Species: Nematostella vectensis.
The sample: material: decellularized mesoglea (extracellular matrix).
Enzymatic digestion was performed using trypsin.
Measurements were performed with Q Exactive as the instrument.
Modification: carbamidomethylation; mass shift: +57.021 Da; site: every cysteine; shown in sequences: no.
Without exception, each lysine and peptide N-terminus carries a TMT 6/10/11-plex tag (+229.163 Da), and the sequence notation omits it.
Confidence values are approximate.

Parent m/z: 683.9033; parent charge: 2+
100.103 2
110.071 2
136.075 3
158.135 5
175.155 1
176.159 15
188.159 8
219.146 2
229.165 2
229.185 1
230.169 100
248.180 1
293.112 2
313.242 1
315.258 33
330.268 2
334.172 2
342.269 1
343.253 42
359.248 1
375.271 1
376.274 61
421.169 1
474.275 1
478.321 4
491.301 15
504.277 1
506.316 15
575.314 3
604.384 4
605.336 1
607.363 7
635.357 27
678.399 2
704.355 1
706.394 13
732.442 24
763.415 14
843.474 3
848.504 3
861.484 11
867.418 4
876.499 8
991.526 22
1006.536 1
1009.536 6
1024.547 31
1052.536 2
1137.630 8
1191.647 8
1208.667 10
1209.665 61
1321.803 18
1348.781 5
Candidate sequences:
1. IYEAGIDK, 0.99
Calculated mass: 1365.7910 Da | Precursor mass error: +0.8 ppm | Matched intensity: 72% | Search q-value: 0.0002 | Order taken from the database: none
Labelled peaks: 136.075 (imm(Y)), 230.169 (tag ion), 293.112 (internal YE), 315.258 (a(1)), 343.253 (b(1)), 359.248 (y(1)-NH3), 376.274 (y(1)), 421.169 (internal YEAG), 474.275 (y(2)-NH3), 478.321 (a(2)), 491.301 (y(2)), 506.316 (b(2)), 604.384 (y(3)), 607.363 (a(3)), 635.357 (b(3)), 678.399 (a(4)), 706.394 (b(4)), 732.442 (y(5)), 763.415 (b(5)), 843.474 (y(6)-H2O), 848.504 (a(6)), 861.484 (y(6)), 876.499 (b(6)), 991.526 (b(7)), 1006.536 (y(7)-H2O), 1024.547 (y(7))